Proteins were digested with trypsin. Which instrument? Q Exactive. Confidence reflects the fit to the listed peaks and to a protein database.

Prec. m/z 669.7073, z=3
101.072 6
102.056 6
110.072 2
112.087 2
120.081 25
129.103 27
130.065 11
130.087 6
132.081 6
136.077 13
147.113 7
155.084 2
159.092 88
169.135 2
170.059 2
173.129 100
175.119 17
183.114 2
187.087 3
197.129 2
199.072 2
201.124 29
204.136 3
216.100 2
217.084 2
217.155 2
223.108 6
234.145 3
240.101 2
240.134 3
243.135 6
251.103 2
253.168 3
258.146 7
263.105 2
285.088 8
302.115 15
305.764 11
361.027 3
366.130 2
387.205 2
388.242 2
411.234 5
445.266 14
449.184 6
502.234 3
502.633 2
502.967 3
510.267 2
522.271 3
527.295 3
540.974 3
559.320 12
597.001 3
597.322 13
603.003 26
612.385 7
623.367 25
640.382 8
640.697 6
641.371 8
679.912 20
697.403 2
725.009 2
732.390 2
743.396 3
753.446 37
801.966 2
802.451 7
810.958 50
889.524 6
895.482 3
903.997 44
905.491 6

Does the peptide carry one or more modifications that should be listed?
Nope.

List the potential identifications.
SLWDFLKLDVTTSIGRR - confident, 99%

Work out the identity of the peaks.
| m/z | ion |
|---|---|
| 112.09 | immonium R-NH3 |
| 120.08 | immonium F |
| 159.09 | immonium W |
| 173.13 | a(2) |
| 175.12 | y(1) |
| 183.11 | b(2)-H2O |
| 201.12 | b(2) |
| 240.13 | int(SIG-H2O) |
| 258.15 | int(SIG) |
| 263.11 | int(DF) |
| 302.12 | int(WD) |
| 387.21 | b(3) |
| 388.24 | y(3) |
| 445.27 | y(8)^2+ |
| 449.18 | int(WDF) |
| 502.23 | b(4) |
| 540.97 | y(14)^3+ |
| 559.32 | y(10)^2+ |
| 603.00 | y(15)^3+ |
| 623.37 | y(11)^2+ |
| 640.70 | y(16)^3+ |
| 679.91 | y(12)^2+ |
| 753.45 | y(13)^2+ |
| 802.45 | y(14)-NH3^2+ |
| 810.96 | y(14)^2+ |
| 889.52 | y(8) |
| 895.48 | y(15)-NH3^2+ |
| 904.00 | y(15)^2+ |